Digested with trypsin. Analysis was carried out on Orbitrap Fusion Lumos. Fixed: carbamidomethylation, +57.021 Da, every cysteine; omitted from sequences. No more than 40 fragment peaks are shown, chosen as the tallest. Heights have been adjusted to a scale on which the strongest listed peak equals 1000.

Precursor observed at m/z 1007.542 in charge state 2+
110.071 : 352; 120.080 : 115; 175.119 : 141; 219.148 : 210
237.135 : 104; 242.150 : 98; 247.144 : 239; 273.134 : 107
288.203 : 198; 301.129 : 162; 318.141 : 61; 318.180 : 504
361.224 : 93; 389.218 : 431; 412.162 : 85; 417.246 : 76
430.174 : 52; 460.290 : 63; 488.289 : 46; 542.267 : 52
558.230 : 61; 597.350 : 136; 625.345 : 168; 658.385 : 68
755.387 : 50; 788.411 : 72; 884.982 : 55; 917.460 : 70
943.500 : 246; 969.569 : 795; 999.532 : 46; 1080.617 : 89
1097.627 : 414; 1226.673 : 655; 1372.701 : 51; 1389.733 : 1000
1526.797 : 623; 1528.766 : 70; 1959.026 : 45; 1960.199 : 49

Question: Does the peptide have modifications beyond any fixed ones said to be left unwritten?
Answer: None.

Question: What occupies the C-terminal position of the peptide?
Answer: Arginine, i.e. R.

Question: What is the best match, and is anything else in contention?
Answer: FVAAVHYEQPTIQIELR
Reliability: secure

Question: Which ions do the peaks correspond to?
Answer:
1389.733 → y11
969.569 → y8
1226.673 → y10
1526.797 → y12
318.180 → b3
389.218 → b4
1097.627 → y9
110.071 → immonium H
247.144 → b2
219.148 → a2
288.203 → y2
625.345 → b6
301.129 → int HY
175.119 → y1
597.350 → a6
120.080 → immonium F
273.134 → int HY-CO
237.135 → int VH
242.150 → int IQ
361.224 → a4
1080.617 → y9-NH3
412.162 → int HYE-H2O
417.246 → y3
788.411 → b7
917.460 → b8
658.385 → y5
460.290 → a5
558.230 → int HYEQ
430.174 → int HYE
1372.701 → y11-NH3
755.387 → y12-NH3 2+
488.289 → b5